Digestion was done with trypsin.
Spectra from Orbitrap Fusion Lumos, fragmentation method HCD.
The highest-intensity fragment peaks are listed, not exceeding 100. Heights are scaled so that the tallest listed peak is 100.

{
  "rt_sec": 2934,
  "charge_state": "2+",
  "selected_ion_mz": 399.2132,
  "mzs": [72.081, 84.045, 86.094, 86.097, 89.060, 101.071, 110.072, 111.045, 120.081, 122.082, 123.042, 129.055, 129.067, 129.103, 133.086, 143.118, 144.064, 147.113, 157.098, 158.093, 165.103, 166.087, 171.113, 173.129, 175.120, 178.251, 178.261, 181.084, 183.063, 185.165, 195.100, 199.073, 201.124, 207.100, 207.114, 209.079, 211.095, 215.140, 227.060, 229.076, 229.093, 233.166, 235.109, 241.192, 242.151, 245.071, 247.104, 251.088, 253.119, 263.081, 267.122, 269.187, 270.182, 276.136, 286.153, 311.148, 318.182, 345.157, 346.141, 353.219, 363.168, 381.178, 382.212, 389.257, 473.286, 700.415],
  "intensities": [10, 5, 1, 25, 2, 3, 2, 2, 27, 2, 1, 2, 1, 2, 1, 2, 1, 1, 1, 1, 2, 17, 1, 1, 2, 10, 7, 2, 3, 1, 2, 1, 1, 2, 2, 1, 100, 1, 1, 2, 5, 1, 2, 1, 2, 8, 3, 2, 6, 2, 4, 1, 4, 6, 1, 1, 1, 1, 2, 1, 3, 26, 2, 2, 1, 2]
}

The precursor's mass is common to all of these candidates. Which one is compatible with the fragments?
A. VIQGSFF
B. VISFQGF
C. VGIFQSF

Option C, VGIFQSF. Count of matched b and y ions: 1 for A, 1 for B and 5 for C.

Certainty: 90%
Assignments:
  120.081 imm(F)
  381.178 y3
  86.097 imm(L/I)
  166.087 y1
  72.081 imm(V)
  253.119 y2
  84.045 imm(Q-17)
  270.182 b3
  101.071 imm(Q)
  363.168 y3-18
  235.109 y2-18
  129.103 a2
  157.098 b2
  318.182 int(GIF)